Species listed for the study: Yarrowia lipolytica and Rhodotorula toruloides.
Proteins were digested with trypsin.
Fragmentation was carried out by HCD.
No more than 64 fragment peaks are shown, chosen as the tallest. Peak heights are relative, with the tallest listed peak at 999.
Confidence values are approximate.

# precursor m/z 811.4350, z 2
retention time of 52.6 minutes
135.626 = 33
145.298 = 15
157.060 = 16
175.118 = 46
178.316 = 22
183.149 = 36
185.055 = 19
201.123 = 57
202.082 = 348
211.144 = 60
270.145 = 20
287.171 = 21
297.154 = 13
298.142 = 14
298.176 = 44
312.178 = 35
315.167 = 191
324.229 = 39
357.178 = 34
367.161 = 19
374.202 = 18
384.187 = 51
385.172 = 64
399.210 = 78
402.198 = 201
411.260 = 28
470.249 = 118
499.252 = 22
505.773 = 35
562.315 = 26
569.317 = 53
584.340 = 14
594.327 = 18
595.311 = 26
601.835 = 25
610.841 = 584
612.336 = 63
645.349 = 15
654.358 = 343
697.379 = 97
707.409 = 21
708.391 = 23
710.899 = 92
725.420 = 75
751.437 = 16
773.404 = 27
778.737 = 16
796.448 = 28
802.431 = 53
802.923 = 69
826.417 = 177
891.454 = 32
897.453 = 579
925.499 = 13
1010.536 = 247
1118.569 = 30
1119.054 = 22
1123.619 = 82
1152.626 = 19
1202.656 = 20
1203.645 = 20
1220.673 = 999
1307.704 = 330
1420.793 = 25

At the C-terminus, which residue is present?
It is arginine (R).

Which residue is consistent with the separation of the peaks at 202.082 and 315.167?
The peaks are 113.085 apart, matching leucine or isoleucine (L/I) with residue mass 113.084.

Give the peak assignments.
175.118 is y1 +R, 312.178 is y2 +H, 399.210 is y3 +S, 470.249 is y4 +A, 569.317 is y5 +V, 697.379 is y6 +Q, 826.417 is y7 +E, 897.453 is y8 +A, 1010.536 is y9 +I, 505.773 is y9++, 1123.619 is y10 +L, 562.315 is y10++, 1220.673 is y11 +P, 610.841 is y11++, 1307.704 is y12 +S, 654.358 is y12++, 1420.793 is y13 +I, 710.899 is y13++, 202.082 is b2 +SN, 315.167 is b3 +I, 402.198 is b4 +S, 499.252 is b5 +P, 612.336 is b6 +L, 725.420 is b7 +I, 925.499 is b9 +AE, 1152.626 is b11 +QV, 1202.656 is y11-H2O, 1203.645 is y11-NH3, 601.835 is y11-H2O++, 645.349 is y12-H2O++, 185.055 is b2-NH3, 297.154 is b3-H2O, 298.142 is b3-NH3, 384.187 is b4-H2O, 385.172 is b4-NH3, 594.327 is b6-H2O, 595.311 is b6-NH3, 707.409 is b7-H2O, 708.391 is b7-NH3, 287.171 is a3, 374.202 is a4, 584.340 is a6, 802.431 is precursor-H2O++, 802.923 is precursor-NH3++, 183.149 is internal PL-CO, 201.123 is internal IS, 211.144 is internal PL, 298.176 is internal ISP, 324.229 is internal PLI, 357.178 is internal EQV, 411.260 is internal ISPL

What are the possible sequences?
SNISPLIAEQVASHR, confident